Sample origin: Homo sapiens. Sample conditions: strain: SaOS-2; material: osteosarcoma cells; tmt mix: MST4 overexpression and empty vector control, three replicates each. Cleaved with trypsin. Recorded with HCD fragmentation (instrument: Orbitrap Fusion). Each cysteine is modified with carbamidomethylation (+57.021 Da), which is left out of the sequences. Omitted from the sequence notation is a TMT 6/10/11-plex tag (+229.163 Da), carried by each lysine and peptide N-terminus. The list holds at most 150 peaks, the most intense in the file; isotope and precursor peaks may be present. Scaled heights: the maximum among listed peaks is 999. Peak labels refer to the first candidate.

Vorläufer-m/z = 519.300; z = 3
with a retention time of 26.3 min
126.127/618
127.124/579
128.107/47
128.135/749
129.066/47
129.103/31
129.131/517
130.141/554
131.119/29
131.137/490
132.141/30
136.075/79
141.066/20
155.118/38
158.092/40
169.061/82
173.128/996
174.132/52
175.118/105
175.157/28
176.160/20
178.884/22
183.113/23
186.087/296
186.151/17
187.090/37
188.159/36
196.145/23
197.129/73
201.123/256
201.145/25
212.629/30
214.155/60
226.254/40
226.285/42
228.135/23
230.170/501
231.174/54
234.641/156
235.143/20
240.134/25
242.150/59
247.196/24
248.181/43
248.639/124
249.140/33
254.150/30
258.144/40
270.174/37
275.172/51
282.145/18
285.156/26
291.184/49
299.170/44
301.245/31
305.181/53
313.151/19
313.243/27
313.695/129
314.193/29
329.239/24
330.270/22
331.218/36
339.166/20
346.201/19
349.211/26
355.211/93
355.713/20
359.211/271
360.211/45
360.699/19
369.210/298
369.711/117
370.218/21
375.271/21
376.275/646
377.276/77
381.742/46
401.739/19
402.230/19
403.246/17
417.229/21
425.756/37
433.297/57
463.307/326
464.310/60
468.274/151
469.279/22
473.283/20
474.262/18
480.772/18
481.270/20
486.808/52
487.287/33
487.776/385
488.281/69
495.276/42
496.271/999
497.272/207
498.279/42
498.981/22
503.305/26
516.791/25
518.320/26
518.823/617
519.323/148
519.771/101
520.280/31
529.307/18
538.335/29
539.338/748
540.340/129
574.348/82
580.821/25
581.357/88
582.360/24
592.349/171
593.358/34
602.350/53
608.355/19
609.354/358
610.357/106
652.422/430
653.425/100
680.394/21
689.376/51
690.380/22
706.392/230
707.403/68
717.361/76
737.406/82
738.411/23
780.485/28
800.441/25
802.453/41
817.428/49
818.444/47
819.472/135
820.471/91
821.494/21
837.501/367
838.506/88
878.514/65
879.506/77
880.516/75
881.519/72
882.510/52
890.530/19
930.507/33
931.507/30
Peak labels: y1 +K at 376.275; y2 +S at 463.307; y3 +E at 592.349; y4 +N at 706.392; y5 +L at 819.472; b1 +E at 359.211; b2 +H at 496.271; b2^2+ at 248.639; b3 +I at 609.354; b3^2+ at 305.181; b4 +Q at 737.406; b4^2+ at 369.210; b5^2+ +L at 425.756; y5-17 at 802.453; y6-17 at 930.507; b4-17^2+ at 360.699; b6-17^2+ at 474.262; a1 at 331.218; a2 at 468.274; a3 at 581.357; int(IQLN) at 469.279; whole tag at 230.170; tag reporter at 126.127; tag reporter at 127.124; tag reporter at 128.135; tag reporter at 129.131; tag reporter at 130.141; tag reporter at 131.137; tag reporter 13C at 132.141; whole tag 13C at 231.174; b2^2+ 13C at 249.140; b1 13C at 360.211; b4^2+ 13C at 369.711; y1 13C at 377.276; y2 13C at 464.310; b2 13C at 497.272; b2 13C2 at 498.279; a3 13C at 582.360; y3 13C at 593.358; b3 13C at 610.357; b4 13C at 738.411; y5 13C at 820.471; y6-17 13C at 931.507
Call: EHIQLNESK (very strong, 99%)
Mods: only the fixed ones
Molecular formula: C62[13C]8H116N16[15N]2O21
Monoisotopic mass: 1554.8772 Da
Backbone bonds with an ion: 8 of 8
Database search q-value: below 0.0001
Taxon: Homo sapiens